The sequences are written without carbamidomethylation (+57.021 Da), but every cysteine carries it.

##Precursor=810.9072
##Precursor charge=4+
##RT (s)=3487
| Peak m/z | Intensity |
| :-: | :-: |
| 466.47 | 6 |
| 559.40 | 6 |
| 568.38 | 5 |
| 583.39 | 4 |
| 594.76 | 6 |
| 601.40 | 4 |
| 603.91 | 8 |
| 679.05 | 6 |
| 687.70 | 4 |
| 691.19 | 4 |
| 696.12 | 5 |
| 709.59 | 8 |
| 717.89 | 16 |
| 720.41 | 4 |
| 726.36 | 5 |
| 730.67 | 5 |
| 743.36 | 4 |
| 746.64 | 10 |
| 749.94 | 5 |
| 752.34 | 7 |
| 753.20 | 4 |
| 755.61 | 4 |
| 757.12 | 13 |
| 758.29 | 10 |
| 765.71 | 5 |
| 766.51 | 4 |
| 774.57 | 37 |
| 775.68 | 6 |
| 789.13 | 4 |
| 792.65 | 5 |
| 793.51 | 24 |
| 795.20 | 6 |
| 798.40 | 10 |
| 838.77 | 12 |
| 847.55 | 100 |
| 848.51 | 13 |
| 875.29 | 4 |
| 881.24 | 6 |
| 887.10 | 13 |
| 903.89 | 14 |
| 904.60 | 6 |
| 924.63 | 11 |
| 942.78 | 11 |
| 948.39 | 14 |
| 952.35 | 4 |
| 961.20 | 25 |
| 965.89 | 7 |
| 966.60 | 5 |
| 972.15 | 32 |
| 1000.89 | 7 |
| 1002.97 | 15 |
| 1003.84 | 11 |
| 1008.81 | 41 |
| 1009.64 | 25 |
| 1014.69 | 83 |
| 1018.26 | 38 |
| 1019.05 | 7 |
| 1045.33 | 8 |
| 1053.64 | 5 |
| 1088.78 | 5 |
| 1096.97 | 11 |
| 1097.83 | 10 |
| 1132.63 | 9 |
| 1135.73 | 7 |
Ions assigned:
- y13²⁺, 746.64
- y16²⁺ +LSD, 903.89
- y17²⁺ +N, 961.20
- y18²⁺ +N, 1018.26
- y19²⁺ +A, 1053.64
- y20²⁺ +S, 1096.97
- y21²⁺ +A, 1132.63
- y22³⁺ +E, 798.40
- y24³⁺ +K[Label:13C(6)15N(2)]E, 887.10
- y25³⁺ +I, 924.63
- y26³⁺ +A, 948.39
- y27³⁺ +A, 972.15
- y28³⁺ +Q, 1014.69
- b6, 583.39
- b11, 1135.73
- b14²⁺ +ANN, 717.89
- b15²⁺ +L, 774.57
- y5-H2O, 601.40
- y7 or y15²⁺, 847.55
Ranked matches:
1. AQQAAIK[Label:13C(6)15N(2)]EEASANNLSDTSQEAQEVQEAK[Label:13C(6)15N(2)]K[Label:13C(6)15N(2)] - high
Formula: C113[13C]18H218N34[15N]6O54; Explained intensity: 54%; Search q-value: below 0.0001; From protein: Uncharacterized protein (NWMN_1631, A0A0H3KH29); Residues: 208-237; Species: Staphylococcus aureus; Observed mass: 3239.600 Da

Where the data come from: The sample analysed here came from Staphylococcus aureus subsp. aureus str. Newman. Proteins were digested with trypsin. These are CID spectra. The fragment scans are low resolution (about ±0.5 m/z).